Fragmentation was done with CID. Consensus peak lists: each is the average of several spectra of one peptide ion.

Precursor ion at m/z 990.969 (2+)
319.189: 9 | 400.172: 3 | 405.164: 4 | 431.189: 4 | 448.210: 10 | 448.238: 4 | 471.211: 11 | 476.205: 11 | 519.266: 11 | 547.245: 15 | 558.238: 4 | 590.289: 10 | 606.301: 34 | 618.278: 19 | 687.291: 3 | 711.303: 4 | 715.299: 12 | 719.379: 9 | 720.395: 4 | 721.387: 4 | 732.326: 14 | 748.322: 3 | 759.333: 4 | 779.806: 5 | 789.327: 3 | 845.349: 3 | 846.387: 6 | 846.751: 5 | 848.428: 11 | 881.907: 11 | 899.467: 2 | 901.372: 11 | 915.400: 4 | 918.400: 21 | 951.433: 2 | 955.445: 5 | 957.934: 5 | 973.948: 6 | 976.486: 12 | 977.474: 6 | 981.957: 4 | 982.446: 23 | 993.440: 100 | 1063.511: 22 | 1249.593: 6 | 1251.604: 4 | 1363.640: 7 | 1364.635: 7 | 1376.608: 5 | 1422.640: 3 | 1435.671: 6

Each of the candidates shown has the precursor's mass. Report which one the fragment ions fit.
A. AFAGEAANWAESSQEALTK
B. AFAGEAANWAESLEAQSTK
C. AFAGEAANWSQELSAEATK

The answer is C.

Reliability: very strong, 99%
Identified fragments: y3 = 319.189; a5 = 448.210; y4 = 448.238; b5 = 476.205; y5 = 519.266; b6 = 547.245; a7 = 590.289; y6 = 606.301; b7 = 618.278; b8-NH3 = 715.299; y7 = 719.379; y7 M+1 = 720.395; b8 = 732.326; y16++ = 846.387; y8 = 848.428; y17++ = 881.907; b9-NH3 = 901.372; b9 = 918.400; y18++ = 955.445; y9 = 976.486; y9 M+1 = 977.474; p-H2O++ = 981.957; p-NH3++ = 982.446; y10 = 1063.511; y11 = 1249.593; y12 = 1363.640; y12 M+1 = 1364.635